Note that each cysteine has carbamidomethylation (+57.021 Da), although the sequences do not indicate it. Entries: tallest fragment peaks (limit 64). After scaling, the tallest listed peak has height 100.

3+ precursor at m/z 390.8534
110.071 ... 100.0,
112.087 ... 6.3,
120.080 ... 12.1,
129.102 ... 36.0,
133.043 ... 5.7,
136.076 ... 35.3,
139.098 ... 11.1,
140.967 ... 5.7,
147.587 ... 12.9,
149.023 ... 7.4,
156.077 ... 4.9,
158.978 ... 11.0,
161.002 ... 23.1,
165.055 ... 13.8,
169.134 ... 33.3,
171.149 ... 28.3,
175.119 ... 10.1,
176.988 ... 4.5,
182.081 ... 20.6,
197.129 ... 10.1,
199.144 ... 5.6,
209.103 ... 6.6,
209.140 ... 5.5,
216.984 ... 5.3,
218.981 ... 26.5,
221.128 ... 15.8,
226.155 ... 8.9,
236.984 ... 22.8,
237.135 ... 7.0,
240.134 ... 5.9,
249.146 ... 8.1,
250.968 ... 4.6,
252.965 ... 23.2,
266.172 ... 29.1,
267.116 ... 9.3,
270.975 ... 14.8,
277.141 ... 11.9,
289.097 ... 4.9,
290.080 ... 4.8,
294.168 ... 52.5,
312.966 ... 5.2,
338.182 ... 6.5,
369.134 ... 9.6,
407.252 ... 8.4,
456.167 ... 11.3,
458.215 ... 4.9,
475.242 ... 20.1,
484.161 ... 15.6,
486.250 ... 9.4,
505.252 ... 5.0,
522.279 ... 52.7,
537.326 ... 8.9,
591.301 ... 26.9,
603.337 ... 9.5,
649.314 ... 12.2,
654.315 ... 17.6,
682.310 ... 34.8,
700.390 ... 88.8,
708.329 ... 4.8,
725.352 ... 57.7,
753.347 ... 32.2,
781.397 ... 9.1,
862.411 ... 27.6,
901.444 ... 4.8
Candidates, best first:
- RHIDCAHVY (prob. 99%)
Modifications: only the fixed ones
Formula: C50H75N17O14S
Share of listed intensity explained: 44%
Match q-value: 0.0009
Protein match: NADP-dependent oxidoreductase domain-containing protein (CELE_Y39G8B.1, Q9NAI5)
Residues: 41-49
Neutral mass: 1169.538 Da
Peak assignments: 110.071 [imm. H], 112.087 [imm. R-17], 133.043 [imm. C(cam)], 136.076 [imm. Y], 147.587 [b2^2+], 182.081 [y1], 266.172 [a2], 277.141 [b2-17], 294.168 [b2], 369.134 [internal CAH], 407.252 [b3], 484.161 [internal DCAH], 505.252 [b4-17], 522.279 [b4], 654.315 [a5], 682.310 [b5], 725.352 [a6], 753.347 [b6]

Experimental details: Biological source: Caenorhabditis elegans. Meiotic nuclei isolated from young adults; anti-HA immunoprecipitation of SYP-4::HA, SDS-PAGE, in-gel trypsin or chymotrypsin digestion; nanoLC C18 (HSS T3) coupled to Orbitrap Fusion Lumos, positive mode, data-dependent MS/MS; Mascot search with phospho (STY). Conditions of this sample: strain: syp-4::ha(ie29); gfp::cosa-1(meIs8); genotype: HA-tagged SYP-4, GFP-tagged COSA-1; material: meiotic nuclei from germline; time: young adult (48 hours after L1); medium: peptone-enriched nematode growth medium with E. coli OP50; treatment: bait: anti-HA antibody (SYP-4::HA); extract: anti-HA immunoprecipitation, in-gel digestion. The sample was digested using chymotrypsin.